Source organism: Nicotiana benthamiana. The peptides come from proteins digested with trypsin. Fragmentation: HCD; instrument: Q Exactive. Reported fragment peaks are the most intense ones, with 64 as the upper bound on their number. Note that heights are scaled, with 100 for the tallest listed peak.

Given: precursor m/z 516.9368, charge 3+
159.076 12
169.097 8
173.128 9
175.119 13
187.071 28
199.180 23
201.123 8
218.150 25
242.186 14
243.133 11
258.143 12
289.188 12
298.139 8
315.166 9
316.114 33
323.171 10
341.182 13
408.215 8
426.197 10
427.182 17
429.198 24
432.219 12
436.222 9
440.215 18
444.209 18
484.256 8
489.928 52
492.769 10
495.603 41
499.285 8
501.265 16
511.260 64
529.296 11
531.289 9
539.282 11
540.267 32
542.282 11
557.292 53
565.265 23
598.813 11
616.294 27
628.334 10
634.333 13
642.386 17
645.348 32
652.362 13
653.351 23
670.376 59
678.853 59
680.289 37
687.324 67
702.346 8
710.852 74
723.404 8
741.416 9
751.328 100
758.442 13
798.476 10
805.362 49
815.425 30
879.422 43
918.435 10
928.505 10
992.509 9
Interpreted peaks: 218.150 y2 +AK, 289.188 y3 +A, 436.222 y4 +M[+15.9949], 565.265 y5 +E, 680.289 y6 +D, 751.328 y7 +A, 879.422 y8 +K, 440.215 y8++, 992.509 y9 +L, 710.852 y13++, 315.166 b3 +KGE, 444.209 b4 +E, 557.292 b5 +L, 670.376 b6 +L, 798.476 b7 +K, 492.769 b9++ +AD, 201.123 y2-NH3, 501.265 y5-CH4SO, 616.294 y6-CH4SO, 815.425 y8-CH4SO, 408.215 y8-CH4SO++, 928.505 y9-CH4SO, 678.853 y13-CH4SO++, 169.097 b2-NH3, 298.139 b3-NH3, 426.197 b4-H2O, 427.182 b4-NH3, 539.282 b5-H2O, 540.267 b5-NH3, 652.362 b6-H2O, 653.351 b6-NH3, 484.256 b9-NH3++, 529.296 a5, 642.386 a6, 495.603 precursor-CH4SO+++, 511.260 precursor-NH3+++, 159.076 GE-CO internal, 187.071 GE internal, 242.186 LK internal, 243.133 EL internal, 316.114 GEE internal, 429.198 GEEL internal
Sequence: KGEELLKADEM[+15.9949]AAK (99%)
Chemical formula: C65H113N17O24S; Theoretical neutral mass: 1547.7865 Da; Intensity explained: 72%; Bonds covered: 11 of 13; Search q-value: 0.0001; Measured neutral mass: 1547.789 Da; Order not fixed by the main ion series: G2-E3, A13-K14